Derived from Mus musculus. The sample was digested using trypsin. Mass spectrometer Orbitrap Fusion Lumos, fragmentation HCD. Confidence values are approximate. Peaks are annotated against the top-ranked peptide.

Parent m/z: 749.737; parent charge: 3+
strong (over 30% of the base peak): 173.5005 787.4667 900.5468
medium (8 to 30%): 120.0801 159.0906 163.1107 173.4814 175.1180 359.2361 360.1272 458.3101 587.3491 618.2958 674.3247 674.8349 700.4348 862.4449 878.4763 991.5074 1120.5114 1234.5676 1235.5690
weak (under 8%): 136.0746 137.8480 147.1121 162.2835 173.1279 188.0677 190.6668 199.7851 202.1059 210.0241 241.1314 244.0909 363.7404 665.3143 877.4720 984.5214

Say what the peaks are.
175.1180 → y1 +R
359.2361 → y3 +AI
458.3101 → y4 +V
587.3491 → y5 +E
700.4348 → y6 +L
787.4667 → y7 +S
900.5468 → y8 +L
878.4763 → y15²⁺
862.4449 → b8
1120.5114 → b10 +EE
1234.5676 → b11 +N
674.3247 → b12²⁺ +L
665.3143 → b12-H2O²⁺
244.0909 → int EN
1235.5690 → b11 M+1

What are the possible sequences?
GPVHTQEIEENLLSLEVAIR
Confidence: confident, 99%

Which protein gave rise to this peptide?
Rho guanine nucleotide exchange factor 1 (Arhgef1, Q61210), residues 862 to 881.

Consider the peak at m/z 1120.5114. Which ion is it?
The ion b10 gives the peak at m/z 1120.5114; it corresponds to the first 10 residues (GPVHTQEIEE), charge 1+.

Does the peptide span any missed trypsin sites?
There are none.

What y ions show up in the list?
y1, y3, y4, y5, y6, y7, y8 and y15.